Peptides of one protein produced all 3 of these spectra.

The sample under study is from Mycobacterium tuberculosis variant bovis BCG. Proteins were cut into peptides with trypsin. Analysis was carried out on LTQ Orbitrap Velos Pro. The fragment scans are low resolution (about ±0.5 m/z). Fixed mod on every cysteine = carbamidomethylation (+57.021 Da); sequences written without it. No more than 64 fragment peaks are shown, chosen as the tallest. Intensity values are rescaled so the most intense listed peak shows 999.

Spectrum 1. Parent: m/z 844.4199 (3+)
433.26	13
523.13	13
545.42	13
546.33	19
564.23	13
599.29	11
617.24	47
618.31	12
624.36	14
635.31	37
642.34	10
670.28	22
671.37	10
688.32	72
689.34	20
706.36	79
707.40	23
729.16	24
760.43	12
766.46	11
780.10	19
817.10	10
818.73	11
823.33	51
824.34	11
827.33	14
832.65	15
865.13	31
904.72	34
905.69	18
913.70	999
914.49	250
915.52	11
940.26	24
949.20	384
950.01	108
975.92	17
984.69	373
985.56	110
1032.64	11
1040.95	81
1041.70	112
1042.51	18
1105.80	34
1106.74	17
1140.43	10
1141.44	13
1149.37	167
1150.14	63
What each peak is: 729.16 = y12++, 865.13 = y15++ +GNT, 913.70 = y16++ +P, 949.20 = y17++ +A, 984.69 = y18++ +A, 1040.95 = y19++ +L, 1149.37 = y21++ +SE, 635.31 = b6, 706.36 = b7 +A, 617.24 = b6-H2O, 688.32 = b7-H2O, 618.31 = b6-H2O iso1, 689.34 = b7-H2O iso1, 707.40 = b7 iso1
Putative IDs:
* SM(ox)SELAAPGNTPSLDEVRDKIER (99%)

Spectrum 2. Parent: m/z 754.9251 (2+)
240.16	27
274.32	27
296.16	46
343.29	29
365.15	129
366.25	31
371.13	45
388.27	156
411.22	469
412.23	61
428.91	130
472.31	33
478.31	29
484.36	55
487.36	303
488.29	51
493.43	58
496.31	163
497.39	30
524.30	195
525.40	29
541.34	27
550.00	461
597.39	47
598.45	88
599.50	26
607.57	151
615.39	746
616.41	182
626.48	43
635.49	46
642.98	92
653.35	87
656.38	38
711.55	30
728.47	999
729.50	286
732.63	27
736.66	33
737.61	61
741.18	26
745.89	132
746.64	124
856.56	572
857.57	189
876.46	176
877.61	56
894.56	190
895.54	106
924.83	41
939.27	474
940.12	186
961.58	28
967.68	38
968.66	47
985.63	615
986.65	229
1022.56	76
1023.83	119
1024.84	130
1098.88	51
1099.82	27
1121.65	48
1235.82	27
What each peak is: 274.32 = y2 +VR, 388.27 = y3 +N, 487.36 = y4 +V, 615.39 = y5 +Q, 728.47 = y6 +L, 856.56 = y7 +K, 428.91 = y7++, 985.63 = y8 +E, 493.43 = y8++, 550.00 = y9++ +I, 607.57 = y10++ +D, 642.98 = y11++ +A, 296.16 = b3 +(pyro)-QLA, 411.22 = b4 +D, 524.30 = b5 +I, 653.35 = b6 +E, 894.56 = b8 +KL, 1022.56 = b9 +Q, 1121.65 = b10 +V, 1235.82 = b11 +N, 597.39 = y5-H2O, 967.68 = y8-H2O, 968.66 = y8-NH3, 876.46 = b8-H2O, 496.31 = a5, 598.45 = y5-NH3 or y10-H2O++, 745.89 = parent-H2O++, 412.23 = b4 iso1, 488.29 = y4 iso1, 525.40 = b5 iso1, 616.41 = y5 iso1, 729.50 = y6 iso1, 857.57 = y7 iso1, 895.54 = b8 iso1, 986.65 = y8 iso1
Putative IDs:
* (pyro)-QLADIEKLQVNVR (99%)

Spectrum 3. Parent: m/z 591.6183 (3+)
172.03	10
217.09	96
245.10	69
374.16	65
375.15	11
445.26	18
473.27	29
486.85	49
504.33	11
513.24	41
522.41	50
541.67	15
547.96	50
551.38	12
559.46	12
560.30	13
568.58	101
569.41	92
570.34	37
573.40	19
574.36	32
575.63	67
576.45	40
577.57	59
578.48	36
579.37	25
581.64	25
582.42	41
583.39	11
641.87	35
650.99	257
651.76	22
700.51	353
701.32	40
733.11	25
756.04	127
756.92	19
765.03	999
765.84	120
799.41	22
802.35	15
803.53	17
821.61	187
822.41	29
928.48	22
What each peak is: 522.41 = y10++, 650.99 = y12++ +EQ, 700.51 = y13++ +V, 765.03 = y14++ +E, 821.61 = y15++ +L, 374.16 = b3 +MLE, 473.27 = b4 +V, 641.87 = y12-H2O++, 217.09 = a2, 756.04 = y14-H2O++ or b14++, 375.15 = b3 iso1
Putative IDs:
* MLEVEQAGIQM(ox)AGHSR (99%)

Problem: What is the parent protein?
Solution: PspA protein (pspA, P9WHP5).

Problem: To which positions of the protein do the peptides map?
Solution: QLADIEKLQVNVR (65-77), SMSELAAPGNTPSLDEVRDKIER (173-195), MLEVEQAGIQMAGHSR (215-230).

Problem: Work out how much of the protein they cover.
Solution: The peptides cover 52 of the 270 residues, i.e. 19%.